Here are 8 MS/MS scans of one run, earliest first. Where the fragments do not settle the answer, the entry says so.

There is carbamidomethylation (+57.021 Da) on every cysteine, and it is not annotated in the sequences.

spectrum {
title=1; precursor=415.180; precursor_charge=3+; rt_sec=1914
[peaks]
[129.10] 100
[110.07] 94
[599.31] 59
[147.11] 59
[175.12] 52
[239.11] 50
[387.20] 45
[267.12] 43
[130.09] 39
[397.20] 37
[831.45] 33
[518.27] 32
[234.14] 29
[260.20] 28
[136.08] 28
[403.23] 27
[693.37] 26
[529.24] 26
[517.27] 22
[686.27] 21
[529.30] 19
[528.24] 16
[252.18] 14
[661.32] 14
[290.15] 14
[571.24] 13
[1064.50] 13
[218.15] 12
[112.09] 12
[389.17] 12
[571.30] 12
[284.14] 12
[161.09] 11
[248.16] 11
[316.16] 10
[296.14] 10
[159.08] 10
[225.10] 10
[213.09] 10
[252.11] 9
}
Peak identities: [(147.11, "y1"), (248.16, "y2"), (571.24, "b5"), (686.27, "b6"), (129.10, "y1-H2O"), (130.09, "y1-NH3"), (1064.50, "y9-CH4SO"), (112.09, "Imm-R-NH3"), (136.08, "Imm-Y")]
What it could be:
1. DSRPDDM[Oxidation]YTK, probability 90%

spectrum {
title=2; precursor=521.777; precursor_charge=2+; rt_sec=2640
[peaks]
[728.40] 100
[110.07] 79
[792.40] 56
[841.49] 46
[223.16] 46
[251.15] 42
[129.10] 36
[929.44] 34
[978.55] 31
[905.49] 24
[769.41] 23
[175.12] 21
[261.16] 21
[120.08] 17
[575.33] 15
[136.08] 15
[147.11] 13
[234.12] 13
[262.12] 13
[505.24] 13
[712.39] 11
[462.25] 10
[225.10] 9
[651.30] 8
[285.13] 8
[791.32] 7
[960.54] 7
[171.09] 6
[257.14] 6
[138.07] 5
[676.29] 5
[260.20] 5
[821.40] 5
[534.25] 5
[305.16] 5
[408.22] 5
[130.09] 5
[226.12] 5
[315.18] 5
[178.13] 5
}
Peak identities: [(175.12, "y1"), (792.40, "y7"), (905.49, "y8"), (251.15, "b2"), (728.40, "y7-CH4SO"), (841.49, "y8-CH4SO"), (462.25, "b5-CH4SO"), (575.33, "b6-CH4SO"), (223.16, "a2"), (110.07, "Imm-H")]
What it could be:
1. HLGAM[Oxidation]LTQR, probability 65%

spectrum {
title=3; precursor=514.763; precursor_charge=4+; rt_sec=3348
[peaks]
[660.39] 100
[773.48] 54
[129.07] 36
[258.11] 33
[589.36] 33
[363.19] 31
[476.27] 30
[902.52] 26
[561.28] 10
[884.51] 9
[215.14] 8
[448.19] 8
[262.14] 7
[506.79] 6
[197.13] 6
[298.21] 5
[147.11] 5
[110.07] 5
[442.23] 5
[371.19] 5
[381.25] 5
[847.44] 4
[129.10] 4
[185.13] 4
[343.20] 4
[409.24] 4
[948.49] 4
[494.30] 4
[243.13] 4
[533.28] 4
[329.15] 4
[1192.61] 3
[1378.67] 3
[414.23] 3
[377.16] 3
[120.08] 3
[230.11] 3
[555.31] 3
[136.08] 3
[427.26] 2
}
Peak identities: [(147.11, "y1"), (494.30, "y4"), (847.44, "y7"), (948.49, "y8"), (1192.61, "y10"), (1378.67, "y12"), (258.11, "b3"), (129.10, "y1-H2O"), (377.16, "b4-H2O"), (448.19, "b5-H2O"), (561.28, "b6-H2O"), (230.11, "a3"), (110.07, "Imm-H")]
What it could be:
1. EAGHALVGEMLTHTDPLHK, probability 90%

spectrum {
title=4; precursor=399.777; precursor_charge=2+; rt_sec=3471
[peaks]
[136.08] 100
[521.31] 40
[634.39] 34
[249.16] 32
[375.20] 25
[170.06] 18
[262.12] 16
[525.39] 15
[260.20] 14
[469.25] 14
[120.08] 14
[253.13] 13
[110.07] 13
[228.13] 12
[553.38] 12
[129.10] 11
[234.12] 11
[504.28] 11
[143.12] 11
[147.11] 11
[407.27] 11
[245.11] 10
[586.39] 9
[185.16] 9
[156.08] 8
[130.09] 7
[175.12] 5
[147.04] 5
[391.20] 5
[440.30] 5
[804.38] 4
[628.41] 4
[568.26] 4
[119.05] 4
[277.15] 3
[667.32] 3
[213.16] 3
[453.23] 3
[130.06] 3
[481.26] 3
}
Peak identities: [(147.11, "y1"), (586.39, "y6"), (213.16, "b2"), (553.38, "b6"), (129.10, "y1-H2O"), (130.09, "y1-NH3"), (185.16, "a2")]
What it could be:
1. LVIGGLVK, probability 40%

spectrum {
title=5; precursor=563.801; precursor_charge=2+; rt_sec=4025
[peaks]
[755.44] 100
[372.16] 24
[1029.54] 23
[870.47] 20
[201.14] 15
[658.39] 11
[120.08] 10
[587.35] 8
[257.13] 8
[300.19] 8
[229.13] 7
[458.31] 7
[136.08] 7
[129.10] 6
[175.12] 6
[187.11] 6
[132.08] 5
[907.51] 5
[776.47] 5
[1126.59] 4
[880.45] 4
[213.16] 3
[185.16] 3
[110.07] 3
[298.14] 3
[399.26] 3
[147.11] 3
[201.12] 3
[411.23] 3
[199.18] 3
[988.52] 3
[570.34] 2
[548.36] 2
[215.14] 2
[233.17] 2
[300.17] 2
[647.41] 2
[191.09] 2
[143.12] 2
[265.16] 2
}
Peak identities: [(175.12, "y1"), (548.36, "y4"), (776.47, "y6"), (907.51, "y7"), (191.09, "a2"), (120.08, "Imm-F")]
What it could be:
1. M[Oxidation]AMEVLLFR with an M+1 precursor, probability 80%

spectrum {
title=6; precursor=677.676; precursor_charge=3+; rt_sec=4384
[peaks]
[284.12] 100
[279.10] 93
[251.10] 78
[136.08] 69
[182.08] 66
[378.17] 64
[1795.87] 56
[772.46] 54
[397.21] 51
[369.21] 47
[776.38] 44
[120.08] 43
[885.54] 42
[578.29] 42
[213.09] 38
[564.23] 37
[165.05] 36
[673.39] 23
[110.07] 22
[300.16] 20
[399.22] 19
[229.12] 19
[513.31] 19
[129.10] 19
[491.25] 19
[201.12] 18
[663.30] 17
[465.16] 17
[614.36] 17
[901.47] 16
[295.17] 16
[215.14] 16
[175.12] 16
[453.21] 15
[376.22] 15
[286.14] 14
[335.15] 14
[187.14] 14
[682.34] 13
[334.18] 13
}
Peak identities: [(175.12, "y1"), (513.31, "y5"), (614.36, "y6"), (901.47, "y9")]
What it could be:
1. SDLENMIIDVSAETGAPIR, probability 60%

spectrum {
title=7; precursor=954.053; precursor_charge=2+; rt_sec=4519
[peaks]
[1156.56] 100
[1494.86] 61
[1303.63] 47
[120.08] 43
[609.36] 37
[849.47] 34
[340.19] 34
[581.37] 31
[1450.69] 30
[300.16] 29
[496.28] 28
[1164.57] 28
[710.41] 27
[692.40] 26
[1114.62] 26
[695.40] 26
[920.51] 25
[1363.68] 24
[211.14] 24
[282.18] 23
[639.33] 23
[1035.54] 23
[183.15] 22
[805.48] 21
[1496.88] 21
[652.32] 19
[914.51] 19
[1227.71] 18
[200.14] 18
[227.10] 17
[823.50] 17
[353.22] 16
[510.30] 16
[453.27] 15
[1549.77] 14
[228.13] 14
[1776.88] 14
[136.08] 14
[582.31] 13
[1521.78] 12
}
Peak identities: [(914.51, "y8"), (1114.62, "y10"), (1227.71, "y11"), (1494.86, "y14"), (300.16, "b3"), (510.30, "b5")]
What it could be:
1. EVALPAVITVVQGINEVR, probability 60%

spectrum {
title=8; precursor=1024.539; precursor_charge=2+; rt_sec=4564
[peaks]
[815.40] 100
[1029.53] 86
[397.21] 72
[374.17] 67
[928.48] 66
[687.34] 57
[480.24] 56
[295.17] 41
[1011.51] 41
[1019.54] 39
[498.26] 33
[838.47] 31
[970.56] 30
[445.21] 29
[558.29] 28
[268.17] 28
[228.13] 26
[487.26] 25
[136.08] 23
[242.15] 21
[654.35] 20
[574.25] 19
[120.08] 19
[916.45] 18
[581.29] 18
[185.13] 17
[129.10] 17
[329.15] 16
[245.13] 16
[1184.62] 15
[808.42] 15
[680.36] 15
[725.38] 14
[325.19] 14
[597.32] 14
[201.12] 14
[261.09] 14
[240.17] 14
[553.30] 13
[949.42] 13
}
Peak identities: [(295.17, "y2"), (1019.54, "y10"), (245.13, "b2"), (374.17, "b3"), (487.26, "b4"), (558.29, "b5"), (687.34, "b6"), (815.40, "b7"), (928.48, "b8"), (1029.53, "b9"), (1011.51, "b9-H2O"), (185.13, "internal LA"), (201.12, "internal TV"), (228.13, "internal VGA"), (242.15, "internal QI"), (261.09, "internal ME"), (268.17, "internal PGI"), (329.15, "internal AEQ"), (397.21, "internal PGIE"), (445.21, "internal MELA"), (498.26, "internal PGIET"), (597.32, "internal PGIETV"), (136.08, "Imm-Y")]
What it could be:
1. IMELAEQITPGIETVGALY, probability 99%

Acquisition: Cell-free extracts and soluble and membrane fractions from cultures grown on H2 with tetrachloroethene were analysed by discovery shotgun proteomics. These runs guided peptide selection for a targeted, heavy-peptide quantification. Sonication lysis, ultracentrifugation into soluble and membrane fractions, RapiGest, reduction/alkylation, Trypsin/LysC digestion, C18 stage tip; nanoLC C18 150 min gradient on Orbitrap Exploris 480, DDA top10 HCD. Protease used: trypsin. Instrument of acquisition: Orbitrap Exploris 480.